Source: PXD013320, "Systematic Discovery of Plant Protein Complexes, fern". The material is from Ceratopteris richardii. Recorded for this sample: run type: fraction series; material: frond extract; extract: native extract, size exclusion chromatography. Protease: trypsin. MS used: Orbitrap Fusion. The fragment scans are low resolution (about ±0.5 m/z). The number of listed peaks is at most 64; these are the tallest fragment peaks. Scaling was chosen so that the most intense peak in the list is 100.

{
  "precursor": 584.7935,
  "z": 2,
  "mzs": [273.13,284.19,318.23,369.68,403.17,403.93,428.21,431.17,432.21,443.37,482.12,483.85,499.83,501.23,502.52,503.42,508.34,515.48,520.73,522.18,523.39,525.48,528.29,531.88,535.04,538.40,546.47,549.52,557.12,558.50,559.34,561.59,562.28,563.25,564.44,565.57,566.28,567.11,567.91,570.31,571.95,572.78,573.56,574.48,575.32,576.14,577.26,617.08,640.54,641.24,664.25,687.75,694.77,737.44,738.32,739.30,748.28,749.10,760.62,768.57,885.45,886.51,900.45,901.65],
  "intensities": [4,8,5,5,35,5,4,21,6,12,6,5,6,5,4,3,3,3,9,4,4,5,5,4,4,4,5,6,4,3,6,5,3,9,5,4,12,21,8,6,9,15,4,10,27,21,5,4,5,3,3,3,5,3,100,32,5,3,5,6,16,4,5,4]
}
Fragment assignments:
641.24	y5
738.32	y6 +P
885.45	y7 +F
443.37	y7^2+
284.19	b3 +LGL
431.17	b4 +F
748.28	b7 +PGY
273.13	y2-NH3
566.28	y4-H2O
403.17	a4 or y3-H2O
567.11	y4-NH3 or b6-H2O
432.21	b4 M+1
739.30	y6 M+1
886.51	y7 M+1
Ranked matches:
#1 LGLFPGYMDR, probability 0.95
Molecular formula: C54H81N13O14S | Monoisotopic mass: 1167.5747 Da | Precursor mass error: -1.9 ppm | Cleavages seen: 4 of 9 | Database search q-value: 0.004 | Precursor neutral mass: 1167.572 Da | Stretches of unproven order: L1-L3, G6-Y7, M8-R10